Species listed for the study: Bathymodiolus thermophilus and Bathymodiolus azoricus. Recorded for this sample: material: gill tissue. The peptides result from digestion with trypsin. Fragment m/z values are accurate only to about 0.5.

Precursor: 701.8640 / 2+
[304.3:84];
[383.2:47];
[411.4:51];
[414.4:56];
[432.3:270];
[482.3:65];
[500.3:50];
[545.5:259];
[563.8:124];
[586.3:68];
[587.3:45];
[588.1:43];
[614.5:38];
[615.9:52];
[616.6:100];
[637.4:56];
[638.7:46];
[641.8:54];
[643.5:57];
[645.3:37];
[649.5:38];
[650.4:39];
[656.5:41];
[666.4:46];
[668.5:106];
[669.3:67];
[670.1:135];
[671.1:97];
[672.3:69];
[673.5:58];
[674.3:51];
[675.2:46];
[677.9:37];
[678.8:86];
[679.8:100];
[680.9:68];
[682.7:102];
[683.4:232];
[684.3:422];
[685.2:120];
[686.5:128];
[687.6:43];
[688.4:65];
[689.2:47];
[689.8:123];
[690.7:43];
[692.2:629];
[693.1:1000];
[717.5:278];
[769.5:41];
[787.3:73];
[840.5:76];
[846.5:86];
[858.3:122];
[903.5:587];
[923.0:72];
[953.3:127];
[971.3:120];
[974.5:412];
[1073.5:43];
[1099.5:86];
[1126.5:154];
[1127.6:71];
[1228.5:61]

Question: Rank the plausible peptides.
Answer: LDTVAGETAIQER
Est. probability: 99%
Other possibilities: none close

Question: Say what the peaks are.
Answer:
304.3 → y2
432.3 → y3
545.5 → y4
616.6 → y5
717.5 → y6
846.5 → y7
903.5 → y8
974.5 → y9
1073.5 → y10
645.3 → y12++
500.3 → b5
686.5 → b7
787.3 → b8
858.3 → b9
971.3 → b10
1099.5 → b11
414.4 → y3-H2O
411.4 → b4-H2O
482.3 → b5-H2O
668.5 → b7-H2O
769.5 → b8-H2O
840.5 → b9-H2O
693.1 → p-H2O++
687.6 → b7 isotope